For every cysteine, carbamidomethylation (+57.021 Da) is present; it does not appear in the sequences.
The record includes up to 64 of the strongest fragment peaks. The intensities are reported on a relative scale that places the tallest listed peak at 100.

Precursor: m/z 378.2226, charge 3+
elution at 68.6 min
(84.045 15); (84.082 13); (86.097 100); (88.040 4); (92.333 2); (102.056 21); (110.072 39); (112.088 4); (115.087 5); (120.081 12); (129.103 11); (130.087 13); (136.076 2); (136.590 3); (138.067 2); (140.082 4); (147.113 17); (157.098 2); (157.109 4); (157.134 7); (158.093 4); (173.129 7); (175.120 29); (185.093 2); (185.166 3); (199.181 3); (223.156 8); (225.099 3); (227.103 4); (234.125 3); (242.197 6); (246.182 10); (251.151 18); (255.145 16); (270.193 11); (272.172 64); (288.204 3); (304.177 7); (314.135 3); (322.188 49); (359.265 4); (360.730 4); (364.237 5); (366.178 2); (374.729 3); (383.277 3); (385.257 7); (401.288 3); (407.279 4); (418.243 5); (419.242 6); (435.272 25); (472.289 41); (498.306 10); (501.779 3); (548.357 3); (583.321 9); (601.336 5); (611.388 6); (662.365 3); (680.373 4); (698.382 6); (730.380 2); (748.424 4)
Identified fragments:
m/z 175.120: y1 +R
m/z 272.172: y2 +P
m/z 136.590: y2++
m/z 385.257: y3 +L
m/z 472.289: y4 +S
m/z 601.336: y5 +E
m/z 698.382: y6 +P
m/z 322.188: b3 +ALH
m/z 435.272: b4 +I
m/z 157.109: y1-H2O
m/z 158.093: y1-NH3
m/z 255.145: y2-NH3
m/z 583.321: y5-H2O
m/z 680.373: y6-H2O
m/z 304.177: b3-H2O
m/z 157.134: a2
m/z 407.279: a4
m/z 223.156: internal-LH-CO
m/z 227.103: internal-PE
m/z 251.151: internal-LH
m/z 314.135: internal-PES
m/z 364.237: internal-LHI
m/z 84.045: Imm-E-H2O
m/z 86.097: Imm-L/I
m/z 102.056: Imm-E
m/z 110.072: Imm-H
m/z 112.088: Imm-R-NH3
Peptide: ALHIPESLPR
Certainty: 0.99
Molecular formula: C51H85N15O14; Calculated monoisotopic mass: 1131.6400 Da; Explained intensity: 71%; Backbone bonds with an ion: 7 of 9; Source protein: Lysosomal protective protein (Ctsa, P16675); Observed mass: 1131.646 Da

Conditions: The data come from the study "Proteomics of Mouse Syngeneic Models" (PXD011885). The origin of the sample is Mus musculus. Ten commonly used mouse syngeneic tumor models were characterised by proteomics, alongside genomics and transcriptomics, to compare them with human tumors for immuno-oncology model selection. Cells grown in vitro and tumors grown in immunocompetent strain-matched mice were split into membrane-enriched and soluble fractions. These runs are membrane fractions, one per model. The peptides result from digestion with trypsin. Tandem mass spectra were obtained on Q Exactive by means of HCD fragmentation.